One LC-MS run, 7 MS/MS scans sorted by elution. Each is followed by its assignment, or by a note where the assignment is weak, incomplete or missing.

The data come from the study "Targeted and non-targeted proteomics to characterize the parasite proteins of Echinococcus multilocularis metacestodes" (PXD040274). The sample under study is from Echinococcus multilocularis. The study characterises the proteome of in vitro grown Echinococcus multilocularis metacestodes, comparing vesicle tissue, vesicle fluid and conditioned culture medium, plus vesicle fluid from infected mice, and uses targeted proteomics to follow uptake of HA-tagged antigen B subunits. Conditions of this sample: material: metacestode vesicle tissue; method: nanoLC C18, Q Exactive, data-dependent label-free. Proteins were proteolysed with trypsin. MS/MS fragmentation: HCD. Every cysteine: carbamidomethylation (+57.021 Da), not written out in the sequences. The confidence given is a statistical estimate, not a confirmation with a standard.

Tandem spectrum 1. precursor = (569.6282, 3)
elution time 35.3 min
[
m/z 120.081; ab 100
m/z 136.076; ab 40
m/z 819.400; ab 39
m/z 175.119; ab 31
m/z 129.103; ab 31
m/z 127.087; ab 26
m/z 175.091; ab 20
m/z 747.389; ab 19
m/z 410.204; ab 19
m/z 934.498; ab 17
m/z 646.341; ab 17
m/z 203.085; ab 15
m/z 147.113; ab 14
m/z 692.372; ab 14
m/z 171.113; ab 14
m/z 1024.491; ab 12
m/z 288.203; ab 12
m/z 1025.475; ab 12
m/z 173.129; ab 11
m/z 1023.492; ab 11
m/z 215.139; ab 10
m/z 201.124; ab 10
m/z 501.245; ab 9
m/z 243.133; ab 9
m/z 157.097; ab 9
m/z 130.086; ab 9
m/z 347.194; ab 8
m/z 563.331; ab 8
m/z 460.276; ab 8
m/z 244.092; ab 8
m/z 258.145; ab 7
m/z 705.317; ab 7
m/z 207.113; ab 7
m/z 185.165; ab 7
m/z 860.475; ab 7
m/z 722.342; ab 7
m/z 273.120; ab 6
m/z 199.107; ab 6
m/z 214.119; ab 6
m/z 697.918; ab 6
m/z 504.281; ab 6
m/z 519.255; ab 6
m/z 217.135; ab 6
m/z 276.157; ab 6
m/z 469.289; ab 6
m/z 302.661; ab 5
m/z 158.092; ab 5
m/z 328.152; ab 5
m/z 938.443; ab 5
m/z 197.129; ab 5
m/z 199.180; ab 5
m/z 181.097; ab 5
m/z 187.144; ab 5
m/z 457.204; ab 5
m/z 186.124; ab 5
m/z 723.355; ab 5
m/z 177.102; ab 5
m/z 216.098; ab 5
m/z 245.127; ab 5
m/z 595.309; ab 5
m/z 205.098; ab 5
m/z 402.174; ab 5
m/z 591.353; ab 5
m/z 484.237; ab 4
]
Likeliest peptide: VGSGAFPTELTGELAEK as its M+1 isotope (confident)
Source protein: Adenylosuccinate synthetase (EmuJ_001056900, A0A068YL28); Protein positions: 264-280
What each peak is:
mz,ion
120.081,Imm-F
129.103,a2
130.086,y1-NH3
147.113,y1
157.097,b2
216.098,internal SGA
258.145,y2-H2O
273.120,internal GSGA
276.157,y2
328.152,internal PTE
347.194,y3
460.276,y4
501.245,b6-H2O
519.255,b6
646.341,y6
723.355,y14-NH3++
747.389,y7
860.475,y8

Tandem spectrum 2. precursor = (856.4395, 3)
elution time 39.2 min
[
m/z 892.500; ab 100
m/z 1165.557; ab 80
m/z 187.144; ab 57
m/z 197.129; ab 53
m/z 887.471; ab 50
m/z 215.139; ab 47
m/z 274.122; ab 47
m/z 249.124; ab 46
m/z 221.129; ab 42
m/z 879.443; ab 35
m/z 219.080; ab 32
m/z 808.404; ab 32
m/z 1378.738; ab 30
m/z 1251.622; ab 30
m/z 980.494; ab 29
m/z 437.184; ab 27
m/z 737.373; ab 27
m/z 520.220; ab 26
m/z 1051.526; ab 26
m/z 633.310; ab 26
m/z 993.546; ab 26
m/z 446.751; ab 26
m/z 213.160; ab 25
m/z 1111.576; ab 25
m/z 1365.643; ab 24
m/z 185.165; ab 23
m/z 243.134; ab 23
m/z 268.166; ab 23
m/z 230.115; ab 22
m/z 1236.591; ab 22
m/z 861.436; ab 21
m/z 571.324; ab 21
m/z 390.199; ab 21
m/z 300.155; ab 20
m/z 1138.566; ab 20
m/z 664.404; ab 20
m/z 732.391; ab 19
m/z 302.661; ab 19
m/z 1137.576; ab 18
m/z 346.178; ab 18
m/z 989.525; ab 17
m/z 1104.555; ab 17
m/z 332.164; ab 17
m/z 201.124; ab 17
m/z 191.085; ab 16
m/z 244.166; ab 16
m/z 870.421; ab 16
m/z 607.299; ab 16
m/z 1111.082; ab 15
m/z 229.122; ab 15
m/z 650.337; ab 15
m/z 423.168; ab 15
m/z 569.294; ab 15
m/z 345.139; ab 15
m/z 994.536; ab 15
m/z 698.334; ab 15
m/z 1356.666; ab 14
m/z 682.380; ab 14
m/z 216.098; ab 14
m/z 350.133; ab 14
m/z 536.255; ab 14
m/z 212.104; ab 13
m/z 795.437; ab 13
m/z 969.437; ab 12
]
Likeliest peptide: TQDPPIHHDLSVSLEDVLYGTTK as its M+2 isotope (possible)
What each peak is:
mz,ion
212.104,b2-H2O
230.115,b2
345.139,b3
569.294,y5
682.380,y6
879.443,y8-NH3
1111.082,y20++
1111.576,y20++ iso1

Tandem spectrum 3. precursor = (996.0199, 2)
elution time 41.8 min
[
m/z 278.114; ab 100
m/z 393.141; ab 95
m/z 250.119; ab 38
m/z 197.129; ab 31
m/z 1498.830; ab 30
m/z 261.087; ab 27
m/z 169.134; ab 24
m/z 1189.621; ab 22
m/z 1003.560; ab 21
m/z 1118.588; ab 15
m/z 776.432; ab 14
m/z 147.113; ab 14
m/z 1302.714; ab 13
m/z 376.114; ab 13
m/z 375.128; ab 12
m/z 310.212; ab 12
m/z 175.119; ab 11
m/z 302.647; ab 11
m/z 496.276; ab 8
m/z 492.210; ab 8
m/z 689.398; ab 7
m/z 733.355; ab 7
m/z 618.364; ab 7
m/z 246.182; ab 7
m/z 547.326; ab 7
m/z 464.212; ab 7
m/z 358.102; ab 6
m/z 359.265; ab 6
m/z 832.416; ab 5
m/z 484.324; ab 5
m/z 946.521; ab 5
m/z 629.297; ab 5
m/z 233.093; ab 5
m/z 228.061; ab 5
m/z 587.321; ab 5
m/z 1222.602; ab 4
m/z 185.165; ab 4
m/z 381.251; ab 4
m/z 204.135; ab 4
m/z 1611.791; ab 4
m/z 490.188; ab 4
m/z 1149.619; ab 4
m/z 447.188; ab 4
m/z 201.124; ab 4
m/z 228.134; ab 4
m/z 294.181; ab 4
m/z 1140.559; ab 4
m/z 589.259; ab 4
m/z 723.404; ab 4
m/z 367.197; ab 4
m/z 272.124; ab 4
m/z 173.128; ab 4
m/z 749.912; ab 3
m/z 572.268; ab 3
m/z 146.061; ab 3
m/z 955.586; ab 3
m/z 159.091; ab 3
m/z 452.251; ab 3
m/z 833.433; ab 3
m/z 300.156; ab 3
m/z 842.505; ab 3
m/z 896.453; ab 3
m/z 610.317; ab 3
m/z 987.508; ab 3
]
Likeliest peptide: NYDVPVIADGGISAAGMIVK as its M+1 isotope (confident)
Source protein: Inosine-5'-monophosphate dehydrogenase (EmuJ_000120200, A0A087VYN7); Protein positions: 349-368
What each peak is:
mz,ion
147.113,y1
169.134,internal VP-CO
173.128,internal IS-CO
197.129,internal VP
201.124,internal IS
228.134,internal GGI
246.182,y2
250.119,a2
261.087,b2-NH3
278.114,b2
300.156,internal IAD
310.212,internal PVI
359.265,y3
375.128,b3-H2O
376.114,b3-NH3
381.251,internal PVIA
393.141,b3
464.212,a4
492.210,b4
496.276,internal PVIAD
547.326,y5
589.259,b5
618.364,y6
689.398,y7
749.912,y16++
776.432,y8
1003.560,y11
1118.588,y12
1189.621,y13
1302.714,y14
1498.830,y16

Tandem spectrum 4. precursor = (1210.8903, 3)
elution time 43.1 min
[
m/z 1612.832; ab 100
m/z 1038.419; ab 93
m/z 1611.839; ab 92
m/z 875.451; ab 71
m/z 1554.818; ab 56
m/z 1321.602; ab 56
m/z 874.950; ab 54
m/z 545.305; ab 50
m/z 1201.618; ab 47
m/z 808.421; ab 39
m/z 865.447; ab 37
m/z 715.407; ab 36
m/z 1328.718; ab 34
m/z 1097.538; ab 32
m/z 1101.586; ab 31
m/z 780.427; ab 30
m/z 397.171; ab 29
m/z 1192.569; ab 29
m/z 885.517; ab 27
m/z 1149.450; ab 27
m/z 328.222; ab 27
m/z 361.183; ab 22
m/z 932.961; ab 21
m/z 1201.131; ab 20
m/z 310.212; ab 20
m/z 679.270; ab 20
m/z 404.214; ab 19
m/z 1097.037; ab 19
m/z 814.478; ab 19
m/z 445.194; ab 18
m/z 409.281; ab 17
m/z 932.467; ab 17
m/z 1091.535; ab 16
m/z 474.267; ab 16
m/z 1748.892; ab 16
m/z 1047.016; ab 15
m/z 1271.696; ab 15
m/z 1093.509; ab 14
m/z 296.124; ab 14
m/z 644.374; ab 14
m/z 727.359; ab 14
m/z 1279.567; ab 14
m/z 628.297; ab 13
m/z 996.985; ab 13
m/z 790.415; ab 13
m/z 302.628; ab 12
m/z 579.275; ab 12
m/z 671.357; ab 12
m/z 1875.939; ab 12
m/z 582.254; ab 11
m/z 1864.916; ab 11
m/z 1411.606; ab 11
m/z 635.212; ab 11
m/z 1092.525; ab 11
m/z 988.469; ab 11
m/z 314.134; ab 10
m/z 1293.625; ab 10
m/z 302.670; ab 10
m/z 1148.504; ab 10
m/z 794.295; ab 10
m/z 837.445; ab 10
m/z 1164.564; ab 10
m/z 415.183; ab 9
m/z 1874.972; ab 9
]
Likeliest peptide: YCVRPSCGIVEPSETVN(deam)VAVMLQPFDCDGAEK as its M+2 isotope (likely); else YCVRPSCGIVEPSETVNVAVMLQPFDCDGAEK as its M+3 isotope (unlikely)
Deamidation and a 13C precursor both add about 1 Da.
Source protein: Vesicle associated membrane protein vamp (EmuJ_001122200, A0A068YJK7); Protein positions: 53-84
What each peak is (best match):
mz,ion
404.214,y4
579.275,b4
679.270,y6
794.295,y7
1038.419,y9
1093.509,b9
1149.450,y10-NH3
1164.564,a10
1192.569,b10
1279.567,y11
1321.602,b11

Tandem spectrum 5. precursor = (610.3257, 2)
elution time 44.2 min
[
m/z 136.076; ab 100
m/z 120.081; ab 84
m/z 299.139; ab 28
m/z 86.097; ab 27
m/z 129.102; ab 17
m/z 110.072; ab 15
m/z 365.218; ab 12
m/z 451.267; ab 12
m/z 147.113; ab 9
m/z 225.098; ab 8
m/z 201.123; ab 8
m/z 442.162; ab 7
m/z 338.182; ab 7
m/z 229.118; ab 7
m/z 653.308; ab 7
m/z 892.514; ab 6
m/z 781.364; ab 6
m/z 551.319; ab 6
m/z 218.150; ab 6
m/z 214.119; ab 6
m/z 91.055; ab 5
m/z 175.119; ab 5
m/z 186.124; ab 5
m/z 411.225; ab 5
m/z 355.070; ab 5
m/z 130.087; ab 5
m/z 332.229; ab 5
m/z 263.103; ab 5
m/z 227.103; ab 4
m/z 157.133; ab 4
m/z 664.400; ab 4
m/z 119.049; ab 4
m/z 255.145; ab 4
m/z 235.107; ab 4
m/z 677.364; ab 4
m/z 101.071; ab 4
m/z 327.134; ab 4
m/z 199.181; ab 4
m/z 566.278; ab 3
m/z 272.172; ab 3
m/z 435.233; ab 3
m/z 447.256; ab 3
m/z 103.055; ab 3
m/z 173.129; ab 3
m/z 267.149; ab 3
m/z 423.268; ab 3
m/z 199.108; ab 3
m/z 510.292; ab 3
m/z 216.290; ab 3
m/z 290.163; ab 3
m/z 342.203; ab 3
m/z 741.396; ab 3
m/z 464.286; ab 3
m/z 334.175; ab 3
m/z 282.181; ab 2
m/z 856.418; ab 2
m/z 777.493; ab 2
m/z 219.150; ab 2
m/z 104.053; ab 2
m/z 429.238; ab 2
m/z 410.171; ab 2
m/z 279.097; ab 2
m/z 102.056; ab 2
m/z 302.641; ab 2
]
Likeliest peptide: YYDLLSVFAK as its M+1 isotope (confident)
Source protein: Large ribosomal subunit protein uL15m (EmuJ_000861000, A0A068Y8A4); Protein positions: 171-180
What each peak is:
mz,ion
86.097,Imm-L/I
120.081,Imm-F
129.102,y1-H2O
130.087,y1-NH3
136.076,Imm-Y
147.113,y1
201.123,y2-NH3
218.150,y2
229.118,internal DL
279.097,internal YD
299.139,a2
327.134,b2
334.175,internal SVF
342.203,internal DLL
365.218,y3
429.238,internal DLLS
442.162,b3
447.256,y4-NH3
464.286,y4
551.319,y5
664.400,y6
777.493,y7
892.514,y8

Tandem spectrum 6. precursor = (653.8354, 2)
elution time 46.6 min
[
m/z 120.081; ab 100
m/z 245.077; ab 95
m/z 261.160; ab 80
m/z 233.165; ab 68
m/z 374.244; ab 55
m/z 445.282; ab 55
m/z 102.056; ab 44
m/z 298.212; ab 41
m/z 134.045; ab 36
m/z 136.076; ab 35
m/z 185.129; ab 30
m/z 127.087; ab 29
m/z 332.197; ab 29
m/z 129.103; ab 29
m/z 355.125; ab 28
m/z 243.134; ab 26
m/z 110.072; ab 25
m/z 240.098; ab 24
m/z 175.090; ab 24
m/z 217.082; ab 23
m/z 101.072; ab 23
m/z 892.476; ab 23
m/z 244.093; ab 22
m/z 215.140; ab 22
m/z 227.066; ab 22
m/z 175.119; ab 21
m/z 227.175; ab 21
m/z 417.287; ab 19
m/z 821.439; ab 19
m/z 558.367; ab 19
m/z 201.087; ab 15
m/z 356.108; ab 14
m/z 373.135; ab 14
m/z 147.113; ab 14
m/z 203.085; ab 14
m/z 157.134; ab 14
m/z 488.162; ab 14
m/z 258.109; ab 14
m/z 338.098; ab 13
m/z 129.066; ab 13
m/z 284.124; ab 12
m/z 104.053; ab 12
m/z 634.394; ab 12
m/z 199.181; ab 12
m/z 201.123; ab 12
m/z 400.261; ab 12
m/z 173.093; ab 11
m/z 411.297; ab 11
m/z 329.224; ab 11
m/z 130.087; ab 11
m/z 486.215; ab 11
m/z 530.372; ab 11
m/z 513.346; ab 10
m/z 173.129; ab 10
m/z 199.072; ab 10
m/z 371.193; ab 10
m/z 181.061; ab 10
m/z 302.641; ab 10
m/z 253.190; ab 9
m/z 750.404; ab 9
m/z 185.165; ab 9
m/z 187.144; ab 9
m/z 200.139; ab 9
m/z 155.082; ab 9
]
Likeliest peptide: FLLAILEQDED as its M+1 isotope (confident)
Source protein: Annexin (EmuJ_000243700, A0A087W1L5); Protein positions: 290-300
What each peak is:
mz,ion
101.072,Imm-Q
102.056,Imm-E
120.081,Imm-F
134.045,y1
233.165,a2
245.077,y2-H2O
261.160,b2
298.212,internal LLA
355.125,internal EQD-H2O
371.193,internal LEQ
373.135,internal EQD
374.244,b3
411.297,internal LLAI
417.287,a4
445.282,b4
488.162,y4-H2O
530.372,a5
558.367,b5

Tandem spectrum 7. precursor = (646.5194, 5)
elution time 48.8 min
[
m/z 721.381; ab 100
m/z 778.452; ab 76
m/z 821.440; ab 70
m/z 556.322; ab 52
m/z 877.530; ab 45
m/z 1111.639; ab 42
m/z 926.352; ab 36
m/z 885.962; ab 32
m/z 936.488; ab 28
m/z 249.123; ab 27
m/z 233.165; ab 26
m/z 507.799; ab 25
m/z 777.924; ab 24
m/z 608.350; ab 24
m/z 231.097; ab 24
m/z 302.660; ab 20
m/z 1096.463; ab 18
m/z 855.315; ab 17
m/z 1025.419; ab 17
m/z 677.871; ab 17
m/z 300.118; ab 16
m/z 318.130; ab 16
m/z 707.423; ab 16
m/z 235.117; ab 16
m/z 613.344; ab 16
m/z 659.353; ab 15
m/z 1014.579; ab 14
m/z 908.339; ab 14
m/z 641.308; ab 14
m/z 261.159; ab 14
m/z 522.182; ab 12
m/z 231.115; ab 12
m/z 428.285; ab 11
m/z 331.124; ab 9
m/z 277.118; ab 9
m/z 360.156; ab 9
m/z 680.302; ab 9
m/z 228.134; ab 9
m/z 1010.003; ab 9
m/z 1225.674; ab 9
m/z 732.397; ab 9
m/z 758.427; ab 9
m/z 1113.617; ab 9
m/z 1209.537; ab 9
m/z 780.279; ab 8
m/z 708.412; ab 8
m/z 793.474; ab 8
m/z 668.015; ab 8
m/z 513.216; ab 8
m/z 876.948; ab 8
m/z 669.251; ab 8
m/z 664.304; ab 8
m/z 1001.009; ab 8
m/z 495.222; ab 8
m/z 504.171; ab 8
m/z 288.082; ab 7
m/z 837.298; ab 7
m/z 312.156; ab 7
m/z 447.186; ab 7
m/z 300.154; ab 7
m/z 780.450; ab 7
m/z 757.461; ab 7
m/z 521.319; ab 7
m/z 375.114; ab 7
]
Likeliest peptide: FSDGDFEGAVALFTESISENPHVAVSFAKR as its M+1 isotope (confident)
Source protein: Mitochondrial import receptor subunit tom34 (EmuJ_000887500, A0A068Y8X6); Protein positions: 121-150
What each peak is:
mz,ion
228.134,internal GAV
231.097,internal TE
235.117,internal PH
249.123,internal FT
261.159,y4++
277.118,internal FE
288.082,internal DGD
300.118,internal TES-H2O
318.130,internal TES
331.124,internal SEN
375.114,internal SDGD
504.171,b5-H2O
507.799,y9++
521.319,y4
522.182,b5
556.322,y10++
608.350,y5
613.344,y11++
669.251,b6
677.871,y12++
707.423,y6
721.381,y13++
777.924,y14++
778.452,y7
780.279,b7-H2O
821.440,y15++
837.298,b8-H2O
855.315,b8
876.948,y16-H2O++
877.530,y8
885.962,y16++
908.339,b9-H2O
926.352,b9
936.488,y17++
1001.009,y18-H2O++
1010.003,y18++
1014.579,y9
1025.419,b10
1096.463,b11
1111.639,y10
1209.537,b12
1225.674,y11